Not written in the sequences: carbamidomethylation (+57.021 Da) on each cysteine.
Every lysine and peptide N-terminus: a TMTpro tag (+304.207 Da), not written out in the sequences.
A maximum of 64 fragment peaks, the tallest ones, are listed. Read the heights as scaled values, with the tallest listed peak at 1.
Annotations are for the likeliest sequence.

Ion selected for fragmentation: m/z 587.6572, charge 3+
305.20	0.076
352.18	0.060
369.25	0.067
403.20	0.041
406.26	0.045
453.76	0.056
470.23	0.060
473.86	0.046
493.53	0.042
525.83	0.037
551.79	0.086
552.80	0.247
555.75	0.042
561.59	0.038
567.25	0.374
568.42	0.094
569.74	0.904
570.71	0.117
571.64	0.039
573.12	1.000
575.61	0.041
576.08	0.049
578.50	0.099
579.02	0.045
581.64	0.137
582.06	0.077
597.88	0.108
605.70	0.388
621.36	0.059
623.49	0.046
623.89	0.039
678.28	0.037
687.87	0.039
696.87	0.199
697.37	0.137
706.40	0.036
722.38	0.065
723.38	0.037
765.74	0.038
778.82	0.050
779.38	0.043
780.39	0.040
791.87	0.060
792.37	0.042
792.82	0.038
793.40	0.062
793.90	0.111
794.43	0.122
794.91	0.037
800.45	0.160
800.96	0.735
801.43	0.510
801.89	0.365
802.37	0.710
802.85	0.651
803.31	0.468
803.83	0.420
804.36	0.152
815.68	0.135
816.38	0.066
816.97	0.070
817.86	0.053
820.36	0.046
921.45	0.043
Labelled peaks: [(369.25, "y3+"), (470.23, "y4+"), (567.25, "y5+"), (406.26, "b1+"), (621.36, "b3+"), (722.38, "b4+"), (597.88, "b8++"), (696.87, "b10++"), (793.90, "b12++"), (581.64, "p-H2O+++"), (568.42, "y5+ 13C")]
Best hit: TSQTTTNRPTPPR (90%)
Formula: C67[13C]7H126N22[15N]2O25
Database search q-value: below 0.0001
Protein: Uncharacterized protein (KY5_2337c, A0A291Q783)
Position in protein: 292-304
Organism: Streptomyces formicae

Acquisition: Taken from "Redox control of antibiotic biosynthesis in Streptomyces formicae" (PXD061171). Organism of origin: Streptomyces formicae. Recorded for this sample: material: whole-cell biomass; medium: SFM agar; time: 5 days growth. The digestion used trypsin. Spectra from Orbitrap Eclipse, fragmentation method CID. Fragment m/z values are accurate only to about 0.5.